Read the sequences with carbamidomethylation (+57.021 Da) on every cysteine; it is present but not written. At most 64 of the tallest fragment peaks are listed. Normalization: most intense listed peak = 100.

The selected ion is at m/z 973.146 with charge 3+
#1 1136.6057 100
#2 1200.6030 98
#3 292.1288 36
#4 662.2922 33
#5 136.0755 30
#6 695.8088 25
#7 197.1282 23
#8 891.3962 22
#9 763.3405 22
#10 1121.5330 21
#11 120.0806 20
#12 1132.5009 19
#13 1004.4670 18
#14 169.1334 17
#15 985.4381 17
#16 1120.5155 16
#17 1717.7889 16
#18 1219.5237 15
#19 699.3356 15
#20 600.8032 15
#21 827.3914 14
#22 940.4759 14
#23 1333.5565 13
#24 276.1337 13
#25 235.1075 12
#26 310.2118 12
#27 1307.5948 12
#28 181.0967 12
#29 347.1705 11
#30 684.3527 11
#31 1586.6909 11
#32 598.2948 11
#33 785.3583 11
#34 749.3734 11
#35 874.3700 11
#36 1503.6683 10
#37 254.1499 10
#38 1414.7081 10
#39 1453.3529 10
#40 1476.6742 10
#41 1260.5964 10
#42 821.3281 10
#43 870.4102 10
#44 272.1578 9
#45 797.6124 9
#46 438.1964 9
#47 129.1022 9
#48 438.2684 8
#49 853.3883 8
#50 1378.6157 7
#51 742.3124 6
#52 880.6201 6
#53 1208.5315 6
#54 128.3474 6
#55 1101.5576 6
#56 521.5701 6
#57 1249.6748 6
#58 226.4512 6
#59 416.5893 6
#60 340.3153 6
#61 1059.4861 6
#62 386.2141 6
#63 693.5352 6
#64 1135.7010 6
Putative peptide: KPEDLTADDFSNGLTLPVIQTPDM(ox)QR
ID confidence: probable
PTMs: oxidation on M24; Chemical formula: C125H201N33O45S; Calculated monoisotopic mass: 2916.4175 Da; Bond coverage: 13 of 25; From protein: Cytoplasmic dynein 2 heavy chain 1 (DYNC2H1, Q8NCM8); Taxon: Homo sapiens; Order not fixed by the main ion series: K1-T6, A7-D8, T15-L16, P17-V18, P22-R26
Peaks accounted for: 120.0806: F immonium | 254.1499: int. GLT-H2O | 272.1578: int. GLT | 310.2118: int. LPV | 386.2141: y3-CH4SO | 438.2684: int. PVIQ | 600.8032: y10 2+ | 662.2922: y5 | 684.3527: b6 | 695.8088: b13 2+ | 699.3356: y6-CH4SO | 763.3405: y6 | 827.3914: y7-CH4SO | 853.3883: b8-NH3 | 870.4102: b8 | 874.3700: y7-NH3 | 891.3962: y7 | 940.4759: y8-CH4SO | 985.4381: b9 | 1004.4670: y8 | 1132.5009: b10 | 1200.6030: y10 | 1219.5237: b11 | 1249.6748: y11-CH4SO | 1333.5565: b12 | 1414.7081: y12 | 1503.6683: b14 | 1586.6909: b15-H2O | 1717.7889: b16

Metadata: Taxon: Homo sapiens. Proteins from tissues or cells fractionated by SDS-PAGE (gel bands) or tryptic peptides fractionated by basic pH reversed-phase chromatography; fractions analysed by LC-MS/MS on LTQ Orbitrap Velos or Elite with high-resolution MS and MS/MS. Sample details: clinical group: histologically normal; time: adult; material: retina; extract: basic reversed-phase peptide fractionation; method: basic reversed-phase fractionation, LTQ Orbitrap Elite; fraction: 16. Digest: trypsin. Fragment ions were generated by HCD.